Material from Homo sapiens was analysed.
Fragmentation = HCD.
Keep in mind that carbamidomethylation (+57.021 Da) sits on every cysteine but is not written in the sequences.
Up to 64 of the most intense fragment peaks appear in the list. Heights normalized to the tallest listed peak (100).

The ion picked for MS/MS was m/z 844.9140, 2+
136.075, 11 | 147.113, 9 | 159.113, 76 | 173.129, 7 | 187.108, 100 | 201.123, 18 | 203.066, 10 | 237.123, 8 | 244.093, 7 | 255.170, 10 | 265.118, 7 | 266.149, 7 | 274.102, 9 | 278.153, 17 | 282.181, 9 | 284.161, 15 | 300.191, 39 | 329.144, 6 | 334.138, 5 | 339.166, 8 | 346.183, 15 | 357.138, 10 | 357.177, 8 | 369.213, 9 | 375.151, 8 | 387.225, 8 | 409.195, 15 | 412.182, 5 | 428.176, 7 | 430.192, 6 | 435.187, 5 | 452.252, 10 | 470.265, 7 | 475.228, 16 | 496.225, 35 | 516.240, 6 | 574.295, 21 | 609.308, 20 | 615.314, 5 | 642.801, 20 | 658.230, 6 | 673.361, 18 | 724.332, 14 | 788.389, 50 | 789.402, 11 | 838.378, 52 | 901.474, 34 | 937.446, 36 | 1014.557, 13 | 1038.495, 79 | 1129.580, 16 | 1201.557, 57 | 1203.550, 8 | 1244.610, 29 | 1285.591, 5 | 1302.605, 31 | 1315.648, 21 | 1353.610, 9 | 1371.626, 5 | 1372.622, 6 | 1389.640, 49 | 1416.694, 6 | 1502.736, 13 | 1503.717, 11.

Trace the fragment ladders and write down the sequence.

A precursor at m/z 844.9140 with charge 2+ means a neutral mass of 1687.813 Da.

y ions read from the C-terminal end; the starting point is water plus a proton (19.018):
y1 147.113: +128.095 = K
y2 278.153: +131.040 = M
y3 409.195: +131.042 = M
y4 496.225: +87.030 = S
y5 609.308: +113.083 = L/I
y6 724.332: +115.024 = D
y7 838.378: +114.046 = N
y8 937.446: +99.068 = V
y9 1038.495: +101.049 = T
y10 1201.557: +163.062 = Y
y11 1302.605: +101.048 = T
y12 1389.640: +87.035 = S
MH+ exceeds the last y ion by 299.18, corresponding to possibly L/I + W

Starting from a proton (1.007), the b series reads from the N-terminus:
b2 187.108: +186.101 = possibly S + V
b3 300.191: +113.083 = L/I
b4 387.225: +87.034 = S

The steps fix <186.101>LSTYTVNDLSMMK, where a mass stands for residues that they leave open. L stands for leucine or isoleucine, which have the same mass.

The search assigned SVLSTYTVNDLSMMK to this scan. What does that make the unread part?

SV accounts for the 186.101 gap (calc. 186.100).
Calculated mass 1687.816 Da; observed 1687.813 Da.

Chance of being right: 0.99
Annotated peaks:
m/z 136.075: imm. Y
m/z 147.113: y1
m/z 159.113: a2
m/z 173.129: int(LS-CO)
m/z 187.108: b2
m/z 201.123: int(LS)
m/z 237.123: int(TY-CO)
m/z 265.118: int(TY)
m/z 278.153: y2
m/z 282.181: b3-H2O
m/z 300.191: b3
m/z 329.144: int(VND)
m/z 369.213: b4-H2O
m/z 387.225: b4
m/z 409.195: y3
m/z 430.192: int(TVND)
m/z 470.265: b5-H2O
m/z 496.225: y4
m/z 609.308: y5
m/z 642.801: y11-H2O 2+
m/z 724.332: y6
m/z 838.378: y7
m/z 937.446: y8
m/z 1038.495: y9
m/z 1201.557: y10
m/z 1302.605: y11
m/z 1371.626: y12-H2O
m/z 1372.622: y12-NH3
m/z 1389.640: y12